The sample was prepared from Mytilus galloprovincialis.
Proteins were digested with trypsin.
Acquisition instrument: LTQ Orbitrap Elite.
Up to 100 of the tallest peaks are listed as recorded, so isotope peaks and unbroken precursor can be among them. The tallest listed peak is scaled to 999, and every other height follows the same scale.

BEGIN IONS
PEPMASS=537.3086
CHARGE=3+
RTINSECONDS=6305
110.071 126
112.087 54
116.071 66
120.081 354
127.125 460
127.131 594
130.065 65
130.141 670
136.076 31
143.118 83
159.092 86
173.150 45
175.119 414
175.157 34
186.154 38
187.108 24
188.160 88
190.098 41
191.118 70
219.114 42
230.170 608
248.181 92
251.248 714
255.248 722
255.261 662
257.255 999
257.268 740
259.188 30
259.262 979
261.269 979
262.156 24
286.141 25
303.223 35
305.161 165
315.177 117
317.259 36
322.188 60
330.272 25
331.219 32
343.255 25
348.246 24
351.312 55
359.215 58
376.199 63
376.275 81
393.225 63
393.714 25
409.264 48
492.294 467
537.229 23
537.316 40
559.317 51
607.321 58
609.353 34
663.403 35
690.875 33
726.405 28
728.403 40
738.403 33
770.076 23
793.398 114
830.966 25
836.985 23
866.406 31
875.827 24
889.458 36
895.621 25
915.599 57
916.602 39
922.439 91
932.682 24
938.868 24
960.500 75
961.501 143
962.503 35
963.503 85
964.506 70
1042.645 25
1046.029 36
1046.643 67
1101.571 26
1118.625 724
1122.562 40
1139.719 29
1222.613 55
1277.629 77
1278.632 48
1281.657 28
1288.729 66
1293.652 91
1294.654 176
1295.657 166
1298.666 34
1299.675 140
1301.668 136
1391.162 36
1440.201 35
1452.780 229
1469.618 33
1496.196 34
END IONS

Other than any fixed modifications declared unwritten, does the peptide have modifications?
Yes. What should be reported: a TMT 6/10/11-plex tag on the N-terminus and a TMT 6/10/11-plex tag on K2.

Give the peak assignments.
112.087 [Imm-R-NH3], 120.081 [Imm-F], 127.125 [tag reporter], 127.131 [tag reporter], 130.141 [tag reporter], 159.092 [Imm-W], 175.119 [y1+], 230.170 [whole tag], 286.141 [internal DVA], 303.223 [a1+], 305.161 [y2-NH3+], 322.188 [y2+], 331.219 [b1+], 376.199 [y3-NH3+], 393.225 [y3+], 409.264 [b3++], 492.294 [y4+], 607.321 [y5+], 609.353 [b6++], 793.398 [y6+], 922.439 [y7+], 1118.625 [b5+], 1288.729 [b7+]

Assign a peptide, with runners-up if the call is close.
[+229.1629]-TK[+229.1629]EWDVAFR
Match probability: 0.99